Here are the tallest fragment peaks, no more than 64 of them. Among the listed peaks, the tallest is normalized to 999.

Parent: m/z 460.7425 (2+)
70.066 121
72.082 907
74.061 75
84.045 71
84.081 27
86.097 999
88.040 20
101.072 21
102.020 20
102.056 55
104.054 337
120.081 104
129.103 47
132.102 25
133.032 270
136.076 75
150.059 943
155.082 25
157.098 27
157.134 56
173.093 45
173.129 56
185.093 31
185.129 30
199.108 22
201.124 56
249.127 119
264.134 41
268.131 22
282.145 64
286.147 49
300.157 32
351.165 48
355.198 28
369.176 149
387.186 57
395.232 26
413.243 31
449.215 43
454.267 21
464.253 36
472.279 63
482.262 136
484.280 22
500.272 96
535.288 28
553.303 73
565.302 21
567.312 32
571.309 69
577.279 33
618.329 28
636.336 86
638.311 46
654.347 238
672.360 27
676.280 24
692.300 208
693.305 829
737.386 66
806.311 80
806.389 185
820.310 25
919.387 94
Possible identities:
1. SPTTIATVM (99%)
Modifications: none
Calculated mass: 919.4685 Da
Precursor error: +2.1 ppm
Intensity explained: 64%
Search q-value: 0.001
From protein: Peroxisomal bifunctional enzyme (EHHADH, Q08426)
Taxon: Homo sapiens
Neutral mass: 919.470 Da
Residues the ladder does not order: S1-P2
Ions assigned: y1 (150.059), y2 (249.127), b2 (185.093), b4 (387.186), b5 (500.272), b6 (571.309), b7 (672.360), b3-H2O (268.131), b4-H2O (369.176), b5-H2O (482.262), b6-H2O (553.303), b7-H2O (654.347), a2 (157.098), a5 (472.279), internal AT-H2O (155.082), internal IA-CO (157.134), internal AT (173.093), internal TV-CO (173.129), internal IA (185.129), internal PT (199.108), internal TV (201.124), internal PTT-H2O (282.145), internal PTT (300.157), internal PTTI (413.243), internal PTTIA (484.280), imm P (70.066), imm V (72.082), imm T (74.061), imm L/I (86.097), imm M (104.054)

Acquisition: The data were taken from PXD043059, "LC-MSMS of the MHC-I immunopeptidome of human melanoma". Derived from Homo sapiens. The sample: extract: MHC class I immunoprecipitated peptides. Note that the peptides were measured with no protease digestion. These spectra were measured on orbitrap.